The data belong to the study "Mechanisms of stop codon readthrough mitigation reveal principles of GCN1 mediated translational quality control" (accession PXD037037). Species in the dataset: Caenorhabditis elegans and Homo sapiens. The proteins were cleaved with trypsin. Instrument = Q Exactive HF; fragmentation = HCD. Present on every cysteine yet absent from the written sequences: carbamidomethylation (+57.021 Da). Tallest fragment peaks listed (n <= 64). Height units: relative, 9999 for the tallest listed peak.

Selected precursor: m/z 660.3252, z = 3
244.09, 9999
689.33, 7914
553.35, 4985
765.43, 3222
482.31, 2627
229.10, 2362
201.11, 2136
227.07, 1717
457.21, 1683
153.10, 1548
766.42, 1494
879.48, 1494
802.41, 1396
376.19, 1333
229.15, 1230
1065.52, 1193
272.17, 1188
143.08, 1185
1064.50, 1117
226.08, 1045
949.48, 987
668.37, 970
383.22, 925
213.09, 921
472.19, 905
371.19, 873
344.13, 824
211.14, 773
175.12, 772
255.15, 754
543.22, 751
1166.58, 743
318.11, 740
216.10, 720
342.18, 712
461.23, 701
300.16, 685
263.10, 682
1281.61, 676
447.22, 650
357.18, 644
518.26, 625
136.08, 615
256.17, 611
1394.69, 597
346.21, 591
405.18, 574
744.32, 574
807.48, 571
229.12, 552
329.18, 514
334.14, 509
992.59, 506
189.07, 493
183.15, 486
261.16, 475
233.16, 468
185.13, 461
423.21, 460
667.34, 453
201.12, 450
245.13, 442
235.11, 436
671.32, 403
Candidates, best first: {"DQIPMLDTGENPDAPLPR": "99%"}
Modifications: none; Chemical formula: C84H135N23O30S; Calculated monoisotopic mass: 1977.9466 Da; Precursor mass error: +3.6 ppm; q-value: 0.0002; From protein: V-type proton ATPase 116 kDa subunit a 1 (unc-32, P30628); Position in protein: 87-104; Organism: Caenorhabditis elegans; Neutral mass: 1977.954 Da
Peak labels: 175.12 is y1, 272.17 is y2, 482.31 is y4, 553.35 is y5, 668.37 is y6, 765.43 is y7, 383.22 is y7++, 1065.52 is y10, 1166.58 is y11, 1281.61 is y12, 1394.69 is y13, 244.09 is b2, 357.18 is b3, 255.15 is y2-NH3, 689.33 is y13-NH3++, 226.08 is b2-H2O, 227.07 is b2-NH3, 216.10 is a2, 329.18 is a3, 183.15 is internal IP-CO, 201.11 is internal PM-CO, 201.12 is internal LD-CO, 211.14 is internal IP, 213.09 is internal PD, 229.10 is internal PM, 229.12 is internal LD, 342.18 is internal IPM, 457.21 is internal PMLD
Probable second peptide in the scan: AALDFLPMDQAK, 2+, precursor 660.34. Ions: 143.08 is b2, 256.17 is b3, 346.21 is y3, 371.19 is b4, 461.23 is y4, 518.26 is b5, 802.41 is y7, 949.48 is y8, 1064.50 is y9